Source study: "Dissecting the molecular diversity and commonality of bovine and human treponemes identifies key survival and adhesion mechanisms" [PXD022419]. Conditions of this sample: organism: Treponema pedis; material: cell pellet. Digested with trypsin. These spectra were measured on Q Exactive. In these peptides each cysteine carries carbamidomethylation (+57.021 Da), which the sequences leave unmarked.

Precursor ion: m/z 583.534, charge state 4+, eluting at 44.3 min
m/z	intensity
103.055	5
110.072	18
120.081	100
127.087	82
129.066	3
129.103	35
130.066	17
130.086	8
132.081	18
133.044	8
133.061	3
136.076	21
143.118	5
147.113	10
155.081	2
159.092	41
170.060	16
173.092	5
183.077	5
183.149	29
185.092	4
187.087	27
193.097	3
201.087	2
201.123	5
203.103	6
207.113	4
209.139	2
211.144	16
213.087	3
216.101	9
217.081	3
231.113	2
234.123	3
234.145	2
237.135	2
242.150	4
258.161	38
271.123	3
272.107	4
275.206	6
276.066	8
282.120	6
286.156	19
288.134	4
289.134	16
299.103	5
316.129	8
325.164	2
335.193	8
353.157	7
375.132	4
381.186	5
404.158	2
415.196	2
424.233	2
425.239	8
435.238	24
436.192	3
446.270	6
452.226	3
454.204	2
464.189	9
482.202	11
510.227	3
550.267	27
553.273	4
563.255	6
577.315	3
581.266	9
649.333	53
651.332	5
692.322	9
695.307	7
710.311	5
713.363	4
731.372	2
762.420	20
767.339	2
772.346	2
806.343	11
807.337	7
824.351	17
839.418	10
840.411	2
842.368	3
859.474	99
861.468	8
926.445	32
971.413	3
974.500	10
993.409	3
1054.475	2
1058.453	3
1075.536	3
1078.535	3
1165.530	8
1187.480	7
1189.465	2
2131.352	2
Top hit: VWEASGHVENFTDPLVDCKK (0.98)
Elemental formula: C103H155N27O33S
Calculated monoisotopic mass: 2330.1001 Da
Backbone bonds with an ion: 12 of 19
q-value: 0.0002
Residues the ladder does not order: V1-W2, A4-H7, V8-F11
Identified fragments:
110.072 → immonium H
120.081 → immonium F
129.103 → y1-H2O
130.086 → y1-NH3
133.044 → immonium C(cam)
147.113 → y1
159.092 → immonium W
173.092 → int. EA-CO
183.077 → int. EA-H2O
183.149 → int. PL-CO
185.092 → int. DP-CO
201.087 → int. EA
209.139 → int. HV-CO
211.144 → int. PL
213.087 → int. DP
217.081 → int. TD
237.135 → int. HV
258.161 → a2
275.206 → y2
276.066 → int. DC
282.120 → int. SGH
286.156 → b2
288.134 → int. WE-CO
289.134 → int. CK
316.129 → int. WE
353.157 → int. ASGH
375.132 → int. VDC
381.186 → int. SGHV
404.158 → int. DCK
415.196 → b3
425.239 → int. DPLV
435.238 → y3
550.267 → y4
649.333 → y5
713.363 → int. PLVDCK
762.420 → y6
767.339 → b7
859.474 → y7
974.500 → y8
1075.536 → y9
Apparently also in the isolation window: AGLSFDEITSK [z=2] - b2 129.066, y2 234.145, b3 242.150, y3 335.193, y5 577.315, y7 839.418, y8 926.445